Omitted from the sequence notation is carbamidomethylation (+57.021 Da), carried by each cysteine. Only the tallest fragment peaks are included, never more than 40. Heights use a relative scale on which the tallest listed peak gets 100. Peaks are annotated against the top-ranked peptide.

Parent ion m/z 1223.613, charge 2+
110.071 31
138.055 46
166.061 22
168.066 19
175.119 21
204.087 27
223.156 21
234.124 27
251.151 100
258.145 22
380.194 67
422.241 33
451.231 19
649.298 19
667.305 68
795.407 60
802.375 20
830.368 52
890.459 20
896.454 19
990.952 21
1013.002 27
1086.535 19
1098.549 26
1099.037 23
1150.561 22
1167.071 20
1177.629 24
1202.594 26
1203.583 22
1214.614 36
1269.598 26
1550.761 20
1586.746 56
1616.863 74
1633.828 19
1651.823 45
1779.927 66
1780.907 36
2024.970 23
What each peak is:
- Imm-H, 110.071
- a2, 223.156
- b2, 251.151
- y2-17, 258.145
- b3, 380.194
- y3, 422.241
- b4, 451.231
- b6-18, 649.298
- b6, 667.305
- y6, 795.407
- a7, 802.375
- b7, 830.368
- y14^2+, 890.459
- y7, 896.454
- b17^2+, 1013.002
- b18^2+, 1086.535
- y18^2+, 1098.549
- b19^2+, 1150.561
- y19^2+, 1167.071
- y10, 1177.629
- precursor-18^2+, 1214.614
- b10, 1269.598
- b13, 1550.761
- y13, 1616.863
- b14-18, 1633.828
- b14, 1651.823
- y14, 1779.927
- b17, 2024.970
Candidate: LHEATDYPWRPALTPFEFQK (firm, 99%)
PTMs: none
Elemental formula: C116H164N28O31
Cleavages seen: 12 of 19
Taxon: Homo sapiens
Residues the ladder does not order: T5-D6, P8-R10, P11-L13, P15-E17

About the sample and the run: Derived from Homo sapiens. The sample: material: integrin adhesion complexes from keratinocytes; time: 72 h culture; extract: DTBP-crosslinked integrin adhesion complex isolation, in-gel trypsin digestion. The proteins had been digested by trypsin. MS used: Q Exactive HF.